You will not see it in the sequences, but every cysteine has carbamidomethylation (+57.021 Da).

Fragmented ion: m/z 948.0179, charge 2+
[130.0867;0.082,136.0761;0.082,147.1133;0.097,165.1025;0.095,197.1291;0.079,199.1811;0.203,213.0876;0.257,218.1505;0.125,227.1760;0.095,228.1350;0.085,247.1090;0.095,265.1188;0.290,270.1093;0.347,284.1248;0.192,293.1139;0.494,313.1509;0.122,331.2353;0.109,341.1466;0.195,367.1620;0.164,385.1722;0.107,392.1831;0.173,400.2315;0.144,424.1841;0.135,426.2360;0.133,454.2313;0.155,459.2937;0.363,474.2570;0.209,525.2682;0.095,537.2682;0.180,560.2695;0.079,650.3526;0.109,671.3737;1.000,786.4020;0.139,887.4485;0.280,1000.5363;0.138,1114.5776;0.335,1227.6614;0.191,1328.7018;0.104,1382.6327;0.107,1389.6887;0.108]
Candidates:
1. LLGPDATINLTDPDGALAK (near certain)
Modifications: none; Elemental formula: C83H139N21O29; Theoretical neutral mass: 1894.0048 Da; Bonds covered: 12 of 18; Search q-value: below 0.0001; Residues whose order the peaks leave open: G3-A6, P13-D14, G15-A16
Peak labels:
147.1133: y1
218.1505: y2
331.2353: y3
459.2937: y5
671.3737: y7
786.4020: y8
887.4485: y9
1000.5363: y10
1114.5776: y11
1227.6614: y12
1328.7018: y13
227.1760: b2
130.0867: y1-NH3
650.3526: b7-H2O
199.1811: a2
213.0876: int. PD
228.1350: int. IN
270.1093: int. GPD
284.1248: int. PDA
341.1466: int. GPDA
385.1722: int. PDAT
454.2313: int. PDGAL
525.2682: int. PDGALA

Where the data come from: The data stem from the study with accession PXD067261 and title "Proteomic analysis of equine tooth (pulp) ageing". This one is from Equus caballus. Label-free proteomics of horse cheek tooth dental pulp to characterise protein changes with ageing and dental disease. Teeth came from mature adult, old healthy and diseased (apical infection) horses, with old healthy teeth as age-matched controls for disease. Sample conditions: material: dental pulp of cheek tooth; extract: guanidine hydrochloride extract. Digestion protease: trypsin. The data come from Q Exactive HF.